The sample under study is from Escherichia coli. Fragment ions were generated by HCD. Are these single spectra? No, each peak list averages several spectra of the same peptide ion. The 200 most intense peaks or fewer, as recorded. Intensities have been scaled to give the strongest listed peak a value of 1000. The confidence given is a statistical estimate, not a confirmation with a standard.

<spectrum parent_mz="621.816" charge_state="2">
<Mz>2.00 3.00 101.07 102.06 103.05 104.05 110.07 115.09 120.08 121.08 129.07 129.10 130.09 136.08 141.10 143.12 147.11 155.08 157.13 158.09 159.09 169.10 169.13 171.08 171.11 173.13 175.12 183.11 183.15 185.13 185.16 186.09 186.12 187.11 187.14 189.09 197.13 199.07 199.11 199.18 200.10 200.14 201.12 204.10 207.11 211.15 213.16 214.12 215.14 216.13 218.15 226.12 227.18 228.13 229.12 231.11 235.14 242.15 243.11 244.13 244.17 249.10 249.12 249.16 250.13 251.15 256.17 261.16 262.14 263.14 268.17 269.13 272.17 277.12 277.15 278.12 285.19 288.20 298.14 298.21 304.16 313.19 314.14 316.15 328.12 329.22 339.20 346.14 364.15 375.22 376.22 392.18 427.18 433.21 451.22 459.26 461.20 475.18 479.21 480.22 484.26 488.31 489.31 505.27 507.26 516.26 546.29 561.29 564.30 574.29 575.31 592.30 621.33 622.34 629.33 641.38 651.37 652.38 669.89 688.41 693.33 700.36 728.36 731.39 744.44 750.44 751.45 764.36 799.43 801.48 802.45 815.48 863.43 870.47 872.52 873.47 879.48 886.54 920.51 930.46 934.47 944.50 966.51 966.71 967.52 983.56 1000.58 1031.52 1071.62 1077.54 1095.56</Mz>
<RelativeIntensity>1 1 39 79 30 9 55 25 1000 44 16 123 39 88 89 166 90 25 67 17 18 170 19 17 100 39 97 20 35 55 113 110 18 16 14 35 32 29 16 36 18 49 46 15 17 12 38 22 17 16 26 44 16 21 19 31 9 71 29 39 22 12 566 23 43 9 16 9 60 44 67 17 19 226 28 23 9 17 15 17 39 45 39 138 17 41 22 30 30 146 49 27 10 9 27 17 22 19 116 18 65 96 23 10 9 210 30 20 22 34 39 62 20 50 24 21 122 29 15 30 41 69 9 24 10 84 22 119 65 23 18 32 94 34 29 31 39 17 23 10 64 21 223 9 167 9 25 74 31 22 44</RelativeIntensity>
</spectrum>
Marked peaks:
y1: 147.11
y2: 262.14
y3: 375.22
y4: 488.31
y5: 651.37
y6: 750.44
y7: 879.48
y8: 966.51
y9: 1095.56
b2: 277.12
b3: 364.15
y1-H2O: 129.10
y1-NH3: 130.09
y2-H2O: 244.13
y9-H2O: 1077.54
b3-H2O: 346.14
b4-H2O: 475.18
a2: 249.12
IL-CO internal: 199.18
EV-CO internal: 201.12
IL internal: 227.18
EV internal: 229.12
VY-CO internal: 235.14
YI-CO internal: 249.16
VY internal: 263.14
YI internal: 277.15
SEV-H2O internal: 298.14
SEV internal: 316.15
VYI internal: 376.22
EVY internal: 392.18
SEVY internal: 479.21
VYIL internal: 489.31
EVYI internal: 505.27
E immonium: 102.06
F immonium: 120.08
Y immonium: 136.08
F immonium M+1: 121.08
a2 M+1: 250.13
b2 M+1: 278.12
SEVY internal M+1: 480.22
y5 M+1: 652.38
y6 M+1: 751.45
y8 M+1: 967.52
Peptide call: FESEVYILS[+27.9949]K
Conf.: 99%
Theoretical neutral mass: 1241.6180 Da; Residues whose order the peaks leave open: none